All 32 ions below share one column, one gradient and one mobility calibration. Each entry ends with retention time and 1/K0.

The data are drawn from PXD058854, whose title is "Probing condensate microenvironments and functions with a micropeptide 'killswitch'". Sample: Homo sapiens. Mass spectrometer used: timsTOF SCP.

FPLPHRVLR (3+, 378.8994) RT 25.4 min; 1/K0 = 0.725
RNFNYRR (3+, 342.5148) RT 11.1 min; 1/K0 = 0.669
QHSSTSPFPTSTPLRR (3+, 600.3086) RT 23.5 min; 1/K0 = 0.855
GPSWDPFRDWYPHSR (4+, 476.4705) RT 43.7 min; 1/K0 = 0.791
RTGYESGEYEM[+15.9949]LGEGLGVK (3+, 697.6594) RT 32.2 min; 1/K0 = 0.934
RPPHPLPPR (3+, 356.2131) RT 11.9 min; 1/K0 = 0.731
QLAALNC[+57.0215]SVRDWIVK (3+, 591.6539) RT 42.1 min; 1/K0 = 0.885
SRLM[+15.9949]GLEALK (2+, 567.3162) RT 31.3 min; 1/K0 = 0.927
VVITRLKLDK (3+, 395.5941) RT 24.1 min; 1/K0 = 0.736
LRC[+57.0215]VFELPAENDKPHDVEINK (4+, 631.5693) RT 32.8 min; 1/K0 = 0.926
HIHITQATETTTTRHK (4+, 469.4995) RT 11.7 min; 1/K0 = 0.788
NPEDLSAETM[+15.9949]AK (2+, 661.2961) RT 22.2 min; 1/K0 = 0.940
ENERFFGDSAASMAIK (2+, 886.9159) RT 34.0 min; 1/K0 = 1.093
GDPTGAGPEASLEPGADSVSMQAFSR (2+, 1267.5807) RT 40.2 min; 1/K0 = 1.288
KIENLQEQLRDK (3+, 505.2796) RT 19.5 min; 1/K0 = 0.801
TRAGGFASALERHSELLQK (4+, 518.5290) RT 29.7 min; 1/K0 = 0.816
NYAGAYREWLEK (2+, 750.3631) RT 31.6 min; 1/K0 = 1.042
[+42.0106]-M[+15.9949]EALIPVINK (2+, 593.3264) RT 44.8 min; 1/K0 = 0.924
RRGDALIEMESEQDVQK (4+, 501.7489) RT 24.2 min; 1/K0 = 0.810
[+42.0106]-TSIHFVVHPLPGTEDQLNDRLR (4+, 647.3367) RT 42.0 min; 1/K0 = 0.929
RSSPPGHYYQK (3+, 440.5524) RT 11.1 min; 1/K0 = 0.789
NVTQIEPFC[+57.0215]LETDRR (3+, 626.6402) RT 36.7 min; 1/K0 = 0.861
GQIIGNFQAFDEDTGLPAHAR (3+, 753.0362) RT 42.0 min; 1/K0 = 0.966
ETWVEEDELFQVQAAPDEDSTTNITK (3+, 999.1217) RT 46.8 min; 1/K0 = 1.042
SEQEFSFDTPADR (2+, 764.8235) RT 30.9 min; 1/K0 = 1.007
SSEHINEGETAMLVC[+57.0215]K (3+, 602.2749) RT 25.5 min; 1/K0 = 0.893
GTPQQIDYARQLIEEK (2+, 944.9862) RT 36.6 min; 1/K0 = 1.216
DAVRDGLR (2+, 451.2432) RT 13.1 min; 1/K0 = 0.793
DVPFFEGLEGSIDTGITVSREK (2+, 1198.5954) RT 55.4 min; 1/K0 = 1.422
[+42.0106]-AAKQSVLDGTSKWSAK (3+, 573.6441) RT 22.4 min; 1/K0 = 0.815
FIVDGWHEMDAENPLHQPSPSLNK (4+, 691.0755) RT 42.2 min; 1/K0 = 0.943
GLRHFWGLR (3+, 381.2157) RT 28.4 min; 1/K0 = 0.740